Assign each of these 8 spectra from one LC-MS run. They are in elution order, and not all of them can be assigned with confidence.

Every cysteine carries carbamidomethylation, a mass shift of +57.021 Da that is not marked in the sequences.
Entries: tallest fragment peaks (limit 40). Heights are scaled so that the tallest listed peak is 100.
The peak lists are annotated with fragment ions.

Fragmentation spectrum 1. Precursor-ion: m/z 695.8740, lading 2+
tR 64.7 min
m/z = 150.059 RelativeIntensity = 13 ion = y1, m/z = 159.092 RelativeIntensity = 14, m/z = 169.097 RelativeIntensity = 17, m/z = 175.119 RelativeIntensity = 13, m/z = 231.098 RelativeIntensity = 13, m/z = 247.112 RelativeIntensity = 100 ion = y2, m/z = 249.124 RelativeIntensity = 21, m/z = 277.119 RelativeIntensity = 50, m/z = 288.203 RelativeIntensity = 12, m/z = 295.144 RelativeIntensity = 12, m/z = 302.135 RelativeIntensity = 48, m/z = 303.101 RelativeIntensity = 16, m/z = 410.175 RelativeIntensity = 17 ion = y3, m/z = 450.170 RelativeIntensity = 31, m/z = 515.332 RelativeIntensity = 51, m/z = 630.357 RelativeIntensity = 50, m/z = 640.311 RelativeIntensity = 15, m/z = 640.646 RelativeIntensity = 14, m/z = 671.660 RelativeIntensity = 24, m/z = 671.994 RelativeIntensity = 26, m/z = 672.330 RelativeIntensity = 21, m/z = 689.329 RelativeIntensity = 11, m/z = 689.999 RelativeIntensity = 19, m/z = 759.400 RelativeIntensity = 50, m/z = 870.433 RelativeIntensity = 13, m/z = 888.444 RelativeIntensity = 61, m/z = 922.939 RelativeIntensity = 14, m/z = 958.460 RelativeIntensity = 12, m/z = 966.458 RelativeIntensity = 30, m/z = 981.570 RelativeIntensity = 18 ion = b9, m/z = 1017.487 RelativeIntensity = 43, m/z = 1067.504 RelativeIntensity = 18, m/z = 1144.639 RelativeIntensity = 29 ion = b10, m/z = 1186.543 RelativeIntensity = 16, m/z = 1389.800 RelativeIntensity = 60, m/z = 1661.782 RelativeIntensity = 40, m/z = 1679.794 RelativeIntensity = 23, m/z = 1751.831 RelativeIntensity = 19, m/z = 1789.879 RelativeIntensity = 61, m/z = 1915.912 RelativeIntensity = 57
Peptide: LAKQDVVLNYPM (good)
PTMs: none | Elemental formula: C63H103N15O18S | Bonds covered: 3 of 11

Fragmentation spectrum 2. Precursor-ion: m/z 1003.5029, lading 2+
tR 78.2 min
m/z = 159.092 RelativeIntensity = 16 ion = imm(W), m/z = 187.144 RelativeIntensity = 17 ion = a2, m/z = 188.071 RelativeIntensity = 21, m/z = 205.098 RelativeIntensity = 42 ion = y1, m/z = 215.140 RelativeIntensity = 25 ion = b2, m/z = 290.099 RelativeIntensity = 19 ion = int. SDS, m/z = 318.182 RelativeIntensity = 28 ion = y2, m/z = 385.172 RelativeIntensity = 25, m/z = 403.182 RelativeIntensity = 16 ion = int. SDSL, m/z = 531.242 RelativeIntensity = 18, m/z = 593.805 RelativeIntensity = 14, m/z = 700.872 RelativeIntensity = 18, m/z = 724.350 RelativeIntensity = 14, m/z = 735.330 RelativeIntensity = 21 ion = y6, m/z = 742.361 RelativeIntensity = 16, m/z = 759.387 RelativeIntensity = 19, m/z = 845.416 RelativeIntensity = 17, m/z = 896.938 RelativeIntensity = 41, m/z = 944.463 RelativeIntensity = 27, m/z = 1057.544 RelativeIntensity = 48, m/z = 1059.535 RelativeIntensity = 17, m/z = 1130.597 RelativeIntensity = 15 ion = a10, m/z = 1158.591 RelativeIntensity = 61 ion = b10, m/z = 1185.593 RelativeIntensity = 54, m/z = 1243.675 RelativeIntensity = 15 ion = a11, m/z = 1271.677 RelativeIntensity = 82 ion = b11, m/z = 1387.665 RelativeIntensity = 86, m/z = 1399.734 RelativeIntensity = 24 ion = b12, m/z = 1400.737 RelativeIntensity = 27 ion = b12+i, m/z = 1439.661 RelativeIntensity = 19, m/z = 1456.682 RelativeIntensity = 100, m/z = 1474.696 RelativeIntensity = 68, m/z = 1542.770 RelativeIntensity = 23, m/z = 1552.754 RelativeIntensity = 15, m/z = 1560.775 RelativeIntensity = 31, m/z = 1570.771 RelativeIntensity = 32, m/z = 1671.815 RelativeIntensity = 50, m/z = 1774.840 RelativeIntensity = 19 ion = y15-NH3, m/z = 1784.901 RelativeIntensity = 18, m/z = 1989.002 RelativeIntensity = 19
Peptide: LTPSNFNREVIQSDSLW (good)
PTMs: none | Elemental formula: C89H136N24O29 | Bonds covered: 6 of 16

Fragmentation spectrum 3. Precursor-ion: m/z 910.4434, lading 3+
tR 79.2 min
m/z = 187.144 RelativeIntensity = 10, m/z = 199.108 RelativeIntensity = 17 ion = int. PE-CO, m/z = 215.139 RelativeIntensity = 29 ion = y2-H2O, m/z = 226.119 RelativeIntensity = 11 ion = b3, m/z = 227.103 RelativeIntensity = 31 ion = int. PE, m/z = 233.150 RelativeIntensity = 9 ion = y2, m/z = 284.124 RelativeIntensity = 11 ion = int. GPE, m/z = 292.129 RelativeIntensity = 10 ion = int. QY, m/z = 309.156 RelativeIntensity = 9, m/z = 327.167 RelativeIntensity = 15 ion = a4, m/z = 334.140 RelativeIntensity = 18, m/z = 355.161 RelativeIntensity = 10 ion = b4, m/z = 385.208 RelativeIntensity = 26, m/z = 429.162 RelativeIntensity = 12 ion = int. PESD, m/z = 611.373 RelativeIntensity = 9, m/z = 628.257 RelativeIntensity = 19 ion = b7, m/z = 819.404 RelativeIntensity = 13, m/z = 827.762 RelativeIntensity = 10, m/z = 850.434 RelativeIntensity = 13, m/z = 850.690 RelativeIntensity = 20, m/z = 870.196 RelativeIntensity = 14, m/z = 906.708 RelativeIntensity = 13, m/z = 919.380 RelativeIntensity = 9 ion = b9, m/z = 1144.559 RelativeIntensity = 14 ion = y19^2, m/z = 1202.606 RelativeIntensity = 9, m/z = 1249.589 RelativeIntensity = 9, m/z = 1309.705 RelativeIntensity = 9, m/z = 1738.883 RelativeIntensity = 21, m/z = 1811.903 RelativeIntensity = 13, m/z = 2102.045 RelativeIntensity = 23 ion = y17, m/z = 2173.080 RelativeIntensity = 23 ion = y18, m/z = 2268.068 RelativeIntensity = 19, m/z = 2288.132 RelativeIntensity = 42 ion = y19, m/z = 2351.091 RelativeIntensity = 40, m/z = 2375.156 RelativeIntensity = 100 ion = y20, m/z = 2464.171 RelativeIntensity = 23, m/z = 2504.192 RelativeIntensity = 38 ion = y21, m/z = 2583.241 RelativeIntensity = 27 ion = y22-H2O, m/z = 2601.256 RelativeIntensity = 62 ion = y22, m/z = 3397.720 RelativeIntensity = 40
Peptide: AGPESDAQYQFTGIKKYFNSYTLT (good)
PTMs: none | Elemental formula: C125H181N29O40 | Bonds covered: 8 of 23

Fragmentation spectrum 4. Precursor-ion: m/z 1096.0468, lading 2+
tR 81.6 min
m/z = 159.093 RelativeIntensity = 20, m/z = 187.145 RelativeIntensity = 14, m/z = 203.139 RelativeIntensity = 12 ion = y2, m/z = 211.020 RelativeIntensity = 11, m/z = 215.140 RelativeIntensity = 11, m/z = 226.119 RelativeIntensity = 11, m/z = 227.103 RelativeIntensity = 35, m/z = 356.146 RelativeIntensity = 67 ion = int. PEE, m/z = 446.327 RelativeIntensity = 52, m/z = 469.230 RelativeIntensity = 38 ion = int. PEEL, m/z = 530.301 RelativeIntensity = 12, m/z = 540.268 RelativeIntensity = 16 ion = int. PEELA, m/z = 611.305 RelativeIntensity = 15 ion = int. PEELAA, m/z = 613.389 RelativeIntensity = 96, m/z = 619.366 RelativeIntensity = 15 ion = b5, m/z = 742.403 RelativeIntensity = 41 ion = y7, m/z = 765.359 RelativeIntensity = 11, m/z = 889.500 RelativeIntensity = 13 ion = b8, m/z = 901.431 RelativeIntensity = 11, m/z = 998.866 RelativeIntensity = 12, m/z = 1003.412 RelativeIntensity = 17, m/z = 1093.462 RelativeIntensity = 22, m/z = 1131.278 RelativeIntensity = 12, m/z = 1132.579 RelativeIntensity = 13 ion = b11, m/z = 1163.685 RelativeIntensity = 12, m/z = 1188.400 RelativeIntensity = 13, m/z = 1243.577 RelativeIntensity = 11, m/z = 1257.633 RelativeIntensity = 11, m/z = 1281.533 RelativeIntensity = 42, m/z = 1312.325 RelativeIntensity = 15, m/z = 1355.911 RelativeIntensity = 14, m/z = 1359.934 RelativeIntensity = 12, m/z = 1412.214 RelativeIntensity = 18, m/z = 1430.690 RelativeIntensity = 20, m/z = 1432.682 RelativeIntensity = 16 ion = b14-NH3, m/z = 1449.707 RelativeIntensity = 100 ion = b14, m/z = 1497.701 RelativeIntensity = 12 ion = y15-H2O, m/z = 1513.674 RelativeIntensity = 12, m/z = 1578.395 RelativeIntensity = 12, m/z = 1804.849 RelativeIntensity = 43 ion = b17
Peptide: MKIFVGNVDGADTTPEELAAL (good)
PTMs: none | Elemental formula: C96H155N23O33S | Bonds covered: 6 of 20

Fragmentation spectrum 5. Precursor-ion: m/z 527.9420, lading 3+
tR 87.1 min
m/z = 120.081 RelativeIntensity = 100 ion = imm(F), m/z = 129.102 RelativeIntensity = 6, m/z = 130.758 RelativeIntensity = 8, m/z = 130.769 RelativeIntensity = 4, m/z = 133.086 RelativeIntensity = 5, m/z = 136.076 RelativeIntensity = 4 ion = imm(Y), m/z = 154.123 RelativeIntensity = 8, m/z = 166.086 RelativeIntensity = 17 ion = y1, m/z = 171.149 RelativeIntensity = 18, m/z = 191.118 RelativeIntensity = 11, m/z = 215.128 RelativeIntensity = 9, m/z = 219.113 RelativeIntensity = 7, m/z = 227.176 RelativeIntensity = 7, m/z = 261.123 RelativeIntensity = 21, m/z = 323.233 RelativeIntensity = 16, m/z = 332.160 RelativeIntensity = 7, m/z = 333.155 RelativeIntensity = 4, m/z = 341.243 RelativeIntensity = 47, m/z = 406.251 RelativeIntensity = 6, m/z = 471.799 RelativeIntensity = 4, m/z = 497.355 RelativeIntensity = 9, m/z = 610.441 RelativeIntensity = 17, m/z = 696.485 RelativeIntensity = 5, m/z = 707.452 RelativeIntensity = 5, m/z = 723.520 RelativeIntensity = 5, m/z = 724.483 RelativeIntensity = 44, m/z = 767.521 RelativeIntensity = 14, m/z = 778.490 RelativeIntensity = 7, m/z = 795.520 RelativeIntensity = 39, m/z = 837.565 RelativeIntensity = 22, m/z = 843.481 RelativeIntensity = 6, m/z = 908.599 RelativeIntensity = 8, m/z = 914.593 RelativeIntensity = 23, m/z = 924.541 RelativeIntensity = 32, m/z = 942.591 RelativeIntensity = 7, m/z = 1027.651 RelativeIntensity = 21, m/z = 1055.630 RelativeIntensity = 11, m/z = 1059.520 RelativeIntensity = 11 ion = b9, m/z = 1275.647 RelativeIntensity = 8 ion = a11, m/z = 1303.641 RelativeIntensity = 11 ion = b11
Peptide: SPKLFYADHPFIF (good)
PTMs: none | Elemental formula: C80H108N16O18 | Bonds covered: 3 of 12

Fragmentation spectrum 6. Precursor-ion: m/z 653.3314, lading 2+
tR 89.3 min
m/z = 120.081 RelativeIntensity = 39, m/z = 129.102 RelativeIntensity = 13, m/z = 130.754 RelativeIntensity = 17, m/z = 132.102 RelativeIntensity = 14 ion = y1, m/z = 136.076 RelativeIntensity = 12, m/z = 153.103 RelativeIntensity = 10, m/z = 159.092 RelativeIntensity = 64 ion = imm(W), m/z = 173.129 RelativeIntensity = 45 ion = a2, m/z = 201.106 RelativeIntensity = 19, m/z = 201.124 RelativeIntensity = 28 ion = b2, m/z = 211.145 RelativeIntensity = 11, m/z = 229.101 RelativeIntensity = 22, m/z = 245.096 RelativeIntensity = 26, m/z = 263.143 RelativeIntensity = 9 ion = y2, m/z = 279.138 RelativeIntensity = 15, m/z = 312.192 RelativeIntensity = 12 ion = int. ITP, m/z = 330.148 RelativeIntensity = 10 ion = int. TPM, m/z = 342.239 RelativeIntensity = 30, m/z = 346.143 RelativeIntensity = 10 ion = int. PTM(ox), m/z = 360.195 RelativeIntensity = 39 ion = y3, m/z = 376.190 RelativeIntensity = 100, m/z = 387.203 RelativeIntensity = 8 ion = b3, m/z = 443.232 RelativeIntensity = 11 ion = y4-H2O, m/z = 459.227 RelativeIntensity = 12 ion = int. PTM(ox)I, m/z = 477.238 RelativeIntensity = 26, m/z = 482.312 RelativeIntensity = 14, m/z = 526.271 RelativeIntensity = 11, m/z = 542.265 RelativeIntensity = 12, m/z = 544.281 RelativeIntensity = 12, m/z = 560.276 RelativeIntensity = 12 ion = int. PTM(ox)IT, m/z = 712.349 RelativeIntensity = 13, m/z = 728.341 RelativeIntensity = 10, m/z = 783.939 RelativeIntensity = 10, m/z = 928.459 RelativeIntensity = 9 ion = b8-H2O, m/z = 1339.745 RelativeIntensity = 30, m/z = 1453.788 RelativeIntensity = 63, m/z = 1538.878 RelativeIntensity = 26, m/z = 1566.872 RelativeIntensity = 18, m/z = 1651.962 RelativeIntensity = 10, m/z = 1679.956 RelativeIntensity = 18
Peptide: TVWPTM(ox)ITPML (fair); else TVWPTMITPM(ox)L (speculative)
The fragments leave the site open.

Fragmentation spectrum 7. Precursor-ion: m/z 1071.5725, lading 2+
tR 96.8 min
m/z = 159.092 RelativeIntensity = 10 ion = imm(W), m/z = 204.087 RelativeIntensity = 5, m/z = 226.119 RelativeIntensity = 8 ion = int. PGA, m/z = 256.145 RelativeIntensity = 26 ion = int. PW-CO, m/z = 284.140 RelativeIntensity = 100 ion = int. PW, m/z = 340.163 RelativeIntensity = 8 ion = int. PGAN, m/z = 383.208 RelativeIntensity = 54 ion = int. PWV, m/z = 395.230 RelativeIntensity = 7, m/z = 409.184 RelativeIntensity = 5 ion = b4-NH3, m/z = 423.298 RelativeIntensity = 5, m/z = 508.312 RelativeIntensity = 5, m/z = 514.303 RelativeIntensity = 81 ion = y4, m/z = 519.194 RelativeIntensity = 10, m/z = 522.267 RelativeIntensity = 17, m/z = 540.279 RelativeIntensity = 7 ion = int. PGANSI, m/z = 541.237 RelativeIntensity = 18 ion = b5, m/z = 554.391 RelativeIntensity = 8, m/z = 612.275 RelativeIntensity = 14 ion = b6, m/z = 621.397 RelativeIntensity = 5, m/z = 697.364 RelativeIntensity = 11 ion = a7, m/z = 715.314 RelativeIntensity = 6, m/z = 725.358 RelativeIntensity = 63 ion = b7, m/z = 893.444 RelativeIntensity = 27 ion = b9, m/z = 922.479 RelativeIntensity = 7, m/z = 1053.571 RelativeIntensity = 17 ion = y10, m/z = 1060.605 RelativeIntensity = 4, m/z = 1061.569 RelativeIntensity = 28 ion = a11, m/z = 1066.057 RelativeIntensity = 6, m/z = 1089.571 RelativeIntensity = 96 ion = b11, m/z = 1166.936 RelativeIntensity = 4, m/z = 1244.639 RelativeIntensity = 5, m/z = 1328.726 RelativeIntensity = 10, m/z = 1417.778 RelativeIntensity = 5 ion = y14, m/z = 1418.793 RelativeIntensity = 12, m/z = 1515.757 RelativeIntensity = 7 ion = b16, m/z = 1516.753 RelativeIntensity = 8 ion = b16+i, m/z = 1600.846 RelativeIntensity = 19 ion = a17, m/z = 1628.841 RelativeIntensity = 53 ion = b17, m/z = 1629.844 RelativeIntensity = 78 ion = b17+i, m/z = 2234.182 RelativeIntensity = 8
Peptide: (pyro)-QRSADALPAPVPGANSIPWVL (good)
PTMs: cyclisation to pyroglutamate on the N-terminus | Elemental formula: C98H152N26O28 | Bonds covered: 7 of 20

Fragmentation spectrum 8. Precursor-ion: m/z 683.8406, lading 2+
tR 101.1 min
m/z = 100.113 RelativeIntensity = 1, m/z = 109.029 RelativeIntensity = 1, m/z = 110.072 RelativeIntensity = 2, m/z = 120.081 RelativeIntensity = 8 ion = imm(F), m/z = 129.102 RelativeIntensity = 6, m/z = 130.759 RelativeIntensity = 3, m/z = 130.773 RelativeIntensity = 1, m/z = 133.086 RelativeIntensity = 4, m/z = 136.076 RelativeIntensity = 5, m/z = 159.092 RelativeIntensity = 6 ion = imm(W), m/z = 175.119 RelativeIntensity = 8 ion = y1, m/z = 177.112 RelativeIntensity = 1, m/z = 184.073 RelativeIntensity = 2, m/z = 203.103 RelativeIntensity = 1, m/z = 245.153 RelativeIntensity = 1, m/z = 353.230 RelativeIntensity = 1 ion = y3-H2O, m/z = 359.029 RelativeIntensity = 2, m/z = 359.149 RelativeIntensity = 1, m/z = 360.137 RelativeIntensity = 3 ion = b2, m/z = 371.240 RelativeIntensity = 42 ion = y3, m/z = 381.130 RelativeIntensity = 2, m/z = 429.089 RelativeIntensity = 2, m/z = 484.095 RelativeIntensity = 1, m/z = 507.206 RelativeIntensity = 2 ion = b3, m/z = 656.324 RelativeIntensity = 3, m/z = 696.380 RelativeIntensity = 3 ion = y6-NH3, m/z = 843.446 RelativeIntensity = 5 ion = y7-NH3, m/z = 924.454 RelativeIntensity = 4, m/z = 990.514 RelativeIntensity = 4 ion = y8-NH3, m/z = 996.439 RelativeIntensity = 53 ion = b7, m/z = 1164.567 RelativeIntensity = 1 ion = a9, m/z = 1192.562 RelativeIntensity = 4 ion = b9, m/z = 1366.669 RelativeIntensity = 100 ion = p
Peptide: (ac)-MWFFARDPVR (good)
PTMs: acetylation on the N-terminus | Elemental formula: C65H91N17O14S | Bonds covered: 4 of 9

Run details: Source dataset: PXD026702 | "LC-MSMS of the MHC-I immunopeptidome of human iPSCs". Sample organism: Homo sapiens. Sample details: strain: Fibro-iPSC; material: cells; treatment: untreated; extract: MHC class I immunoprecipitation (W6/32). Keep in mind that nobody digested this sample with a protease before measuring it. Instrument | Q Exactive HF.